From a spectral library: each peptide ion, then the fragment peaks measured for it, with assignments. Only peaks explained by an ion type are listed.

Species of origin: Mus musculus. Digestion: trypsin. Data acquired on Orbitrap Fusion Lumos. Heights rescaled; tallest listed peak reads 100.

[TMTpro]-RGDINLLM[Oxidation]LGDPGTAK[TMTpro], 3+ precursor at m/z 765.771
155.0809 6 int(PG)
256.1285 6 int(PGT)
305.2138 23 tag ion
331.7105 4 y4-18^2
430.7483 22 b5^2
451.3190 100 y1
522.3561 26 y2
616.3356 6 b3-17
623.4037 9 y3
633.3627 21 b3
680.4250 17 y4
759.4677 11 y5-18
777.4775 56 y5
843.4614 9 b5-17
860.4891 15 b5
945.5782 53 a6
949.5256 4 y7
956.5488 5 b6-17
973.5739 45 b6
1058.6620 30 a7
1086.6573 46 b7
1169.6938 23 b8-64
1233.6903 24 b8
1454.8254 46 b11-64
ID confidence: near certain

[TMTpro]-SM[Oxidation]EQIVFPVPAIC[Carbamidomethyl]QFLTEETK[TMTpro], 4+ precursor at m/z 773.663
120.0803 30 immonium F
169.0966 15 int(PA)
169.1330 10 int(PV-28)
197.1278 9 int(PV)
282.1803 9 int(PAI)
289.0960 9 int(C[Carbamidomethyl]Q)
305.2136 13 tag ion
392.2455 9 b1
436.1639 9 int(C[Carbamidomethyl]QF)
451.3189 62 y1
539.2799 21 b2
552.3662 37 y2
570.2685 9 int(PAIC[Carbamidomethyl]Q)
668.3227 37 b3
681.4083 22 y3
717.3365 10 int(PAIC[Carbamidomethyl]QF)
732.3806 8 b4-64
796.3809 100 b4
810.4498 14 y4
845.4668 11 b5-64
909.4644 67 b5
911.4966 26 y5
944.5304 12 b6-64
1008.5319 27 b6
1024.5793 13 y6
1138.5776 6 b7-17
1155.5999 11 b7
1171.6470 9 y7
ID confidence: near certain

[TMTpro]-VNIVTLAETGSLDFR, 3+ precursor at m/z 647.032
120.0805 16 immonium F
158.0921 4 y1-17
175.1187 14 y1
183.1125 8 int(VT-18)
185.1281 3 int(LA)
187.1438 8 int(TL-28)
201.0867 5 int(AE)
201.1230 5 int(VT)
215.1387 6 int(TL)
305.1605 6 y2-17
305.2141 12 tag ion
322.1870 80 y2
376.2876 4 a1
404.2824 18 b1
420.1875 4 y3-17
437.2140 6 y3
518.3254 84 b2
550.2981 4 y4
603.4144 19 a3
631.4093 100 b3
637.3301 9 y5
694.3512 30 y6
730.4775 35 b4
795.3981 34 y7
813.5143 74 b5-18
831.5250 53 b5
906.4293 9 y8-18
924.4406 29 y8
926.5985 10 b6-18
977.4658 7 y9-18
995.4773 35 y9
1108.5603 9 y10
1191.5973 4 y11-18
1209.6082 19 y11
ID confidence: near certain

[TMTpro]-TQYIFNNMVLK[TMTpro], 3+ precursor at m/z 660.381
120.0805 51 immonium F
136.0754 34 immonium Y
229.0927 7 int(NN)
262.1182 9 int(FN)
305.2140 29 tag ion
376.1609 6 int(FNN)
406.2615 11 b1
451.3194 100 y1
534.3202 50 b2
564.4034 77 y2
663.4718 30 y3
669.3884 16 a3
697.3834 95 b3
782.4741 12 a4
794.5118 5 y4
810.4664 78 b4
957.5344 17 b5
1071.5768 7 b6
1168.5935 9 b7-17
1185.6204 18 b7
1316.6617 6 b8
ID confidence: near certain